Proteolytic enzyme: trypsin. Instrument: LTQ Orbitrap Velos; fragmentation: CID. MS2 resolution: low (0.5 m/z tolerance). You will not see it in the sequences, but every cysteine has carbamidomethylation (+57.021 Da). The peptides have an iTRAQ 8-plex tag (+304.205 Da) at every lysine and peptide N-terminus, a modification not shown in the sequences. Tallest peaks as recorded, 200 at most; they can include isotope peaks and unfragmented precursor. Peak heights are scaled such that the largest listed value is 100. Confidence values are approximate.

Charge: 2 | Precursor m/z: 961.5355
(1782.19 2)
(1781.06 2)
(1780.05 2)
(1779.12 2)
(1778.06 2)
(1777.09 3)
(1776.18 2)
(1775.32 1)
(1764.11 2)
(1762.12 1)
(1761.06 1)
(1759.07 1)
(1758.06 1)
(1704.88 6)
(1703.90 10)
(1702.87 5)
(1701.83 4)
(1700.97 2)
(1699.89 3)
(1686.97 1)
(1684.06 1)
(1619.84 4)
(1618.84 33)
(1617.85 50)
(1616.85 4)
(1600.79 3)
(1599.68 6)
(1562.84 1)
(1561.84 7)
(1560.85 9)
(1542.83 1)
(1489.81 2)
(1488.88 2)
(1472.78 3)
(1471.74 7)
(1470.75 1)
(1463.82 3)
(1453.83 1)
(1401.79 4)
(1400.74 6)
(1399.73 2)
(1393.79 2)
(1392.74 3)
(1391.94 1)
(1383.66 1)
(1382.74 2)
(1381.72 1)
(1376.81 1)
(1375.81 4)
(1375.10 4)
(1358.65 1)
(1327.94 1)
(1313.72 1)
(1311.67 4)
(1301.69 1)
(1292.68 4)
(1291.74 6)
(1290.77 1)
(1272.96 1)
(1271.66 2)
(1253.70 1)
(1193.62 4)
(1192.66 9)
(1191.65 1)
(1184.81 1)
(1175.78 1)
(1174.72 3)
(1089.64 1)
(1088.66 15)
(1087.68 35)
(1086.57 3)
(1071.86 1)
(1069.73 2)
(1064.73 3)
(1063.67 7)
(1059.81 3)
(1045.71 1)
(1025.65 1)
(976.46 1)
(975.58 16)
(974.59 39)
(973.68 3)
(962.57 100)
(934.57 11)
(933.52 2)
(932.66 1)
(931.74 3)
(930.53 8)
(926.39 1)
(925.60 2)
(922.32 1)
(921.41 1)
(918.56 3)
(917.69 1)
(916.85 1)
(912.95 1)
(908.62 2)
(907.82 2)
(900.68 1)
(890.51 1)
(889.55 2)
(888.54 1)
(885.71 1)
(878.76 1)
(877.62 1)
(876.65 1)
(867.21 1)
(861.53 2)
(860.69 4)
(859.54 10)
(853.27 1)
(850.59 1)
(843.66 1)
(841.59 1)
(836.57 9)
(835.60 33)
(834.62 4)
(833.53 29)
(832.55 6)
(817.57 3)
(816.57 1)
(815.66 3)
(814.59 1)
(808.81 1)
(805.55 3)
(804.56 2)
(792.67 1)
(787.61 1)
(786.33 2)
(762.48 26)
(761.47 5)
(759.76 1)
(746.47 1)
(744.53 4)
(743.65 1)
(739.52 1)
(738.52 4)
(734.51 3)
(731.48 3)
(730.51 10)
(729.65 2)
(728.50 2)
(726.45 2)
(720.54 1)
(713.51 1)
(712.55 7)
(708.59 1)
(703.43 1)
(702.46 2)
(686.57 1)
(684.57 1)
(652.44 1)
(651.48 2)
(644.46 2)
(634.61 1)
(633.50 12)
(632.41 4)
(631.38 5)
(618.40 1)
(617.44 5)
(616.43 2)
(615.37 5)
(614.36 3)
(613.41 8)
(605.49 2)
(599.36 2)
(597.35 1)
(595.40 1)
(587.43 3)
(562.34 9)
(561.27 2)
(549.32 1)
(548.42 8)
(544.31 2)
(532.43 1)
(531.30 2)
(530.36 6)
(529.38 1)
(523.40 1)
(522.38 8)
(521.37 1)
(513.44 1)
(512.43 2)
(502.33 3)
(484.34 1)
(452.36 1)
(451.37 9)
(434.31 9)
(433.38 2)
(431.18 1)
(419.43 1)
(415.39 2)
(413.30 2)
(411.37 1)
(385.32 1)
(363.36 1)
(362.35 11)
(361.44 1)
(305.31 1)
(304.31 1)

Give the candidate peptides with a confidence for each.
1) GPATVEDLPSEAK	99%

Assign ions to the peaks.
ion	m/z
y1	451.37
y2	522.38
y3	651.48
y4	738.52
y5	835.60
y7	1063.67
y8	1192.66
y9	1291.74
y10	1392.74
y11	1463.82
y12	1560.85
b1	362.35
b3	530.36
b4	631.38
b5	730.51
b6	859.54
b7	974.59
b8	1087.68
b10	1271.66
b11	1400.74
b12	1471.74
y1-H2O	433.38
y1-NH3	434.31
y3-H2O	633.50
y5-H2O	817.57
y6-H2O	930.53
y7-H2O	1045.71
y8-H2O	1174.72
y10-NH3	1375.81
b3-H2O	512.43
b4-H2O	613.41
b5-H2O	712.55
b6-H2O	841.59
b8-H2O	1069.73
b10-H2O	1253.70
b11-H2O	1382.74
b12-H2O	1453.83
a3	502.33
a5	702.46
b1 13C	363.36
y1 13C	452.36
b3-H2O 13C	513.44
y2 13C	523.40
b3 13C	531.30
y3-H2O 13C	634.61
b5-H2O 13C	713.51
b5 13C	731.48
y4 13C	739.52
y5 13C	836.57
b6 13C	860.69
b7 13C	975.58
y7 13C	1064.73
b8 13C	1088.66
y8-H2O 13C	1175.78
y8 13C	1193.62
y9 13C	1292.68
y10-NH3 13C	1376.81
b11-H2O 13C	1383.66
y10 13C	1393.79
b11 13C	1401.79
b12 13C	1472.78
y12 13C	1561.84